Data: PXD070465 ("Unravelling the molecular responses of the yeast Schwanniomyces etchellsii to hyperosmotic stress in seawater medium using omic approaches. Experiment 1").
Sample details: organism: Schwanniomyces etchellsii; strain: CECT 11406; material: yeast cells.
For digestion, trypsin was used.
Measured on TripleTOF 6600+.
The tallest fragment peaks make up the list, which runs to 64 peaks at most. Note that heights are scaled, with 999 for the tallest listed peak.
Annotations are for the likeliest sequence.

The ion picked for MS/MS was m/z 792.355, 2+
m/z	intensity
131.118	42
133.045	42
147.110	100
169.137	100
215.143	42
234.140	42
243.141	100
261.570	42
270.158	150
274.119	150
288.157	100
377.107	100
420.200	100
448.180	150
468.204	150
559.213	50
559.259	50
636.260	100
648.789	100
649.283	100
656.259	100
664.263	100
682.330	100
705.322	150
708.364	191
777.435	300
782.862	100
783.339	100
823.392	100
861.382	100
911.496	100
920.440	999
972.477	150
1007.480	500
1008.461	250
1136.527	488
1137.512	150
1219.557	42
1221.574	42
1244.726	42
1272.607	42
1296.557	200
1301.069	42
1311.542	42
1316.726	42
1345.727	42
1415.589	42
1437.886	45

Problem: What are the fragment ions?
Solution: y9+ 920.44, y10+ 1007.48, y11+ 1136.53, y12+ 1296.56, y7+ 708.36, b4+ 448.18, y13++ 705.32, y1+ 147.11, b3+ 288.16, y12++ 648.79, b6+ 664.26, precursor-H2O++ 783.34, y8+ 823.39, b5-H2O+ 559.21

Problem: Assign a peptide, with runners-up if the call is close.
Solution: SSIC[Carbamidomethyl]ESPDGNGGLYK
Probability correct: 0.99

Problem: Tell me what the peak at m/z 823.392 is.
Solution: The peak at m/z 823.392 comes from y8+, that is, the last 8 residues (DGNGGLYK), charge 1+.

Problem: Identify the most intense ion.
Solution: Peak m/z 920.440 -> y9+: the last 9 residues (PDGNGGLYK), charge 1+.

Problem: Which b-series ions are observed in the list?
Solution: b3, b4 and b6.

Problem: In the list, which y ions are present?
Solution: y1, y7, y8, y9, y10, y11, y12 and y13.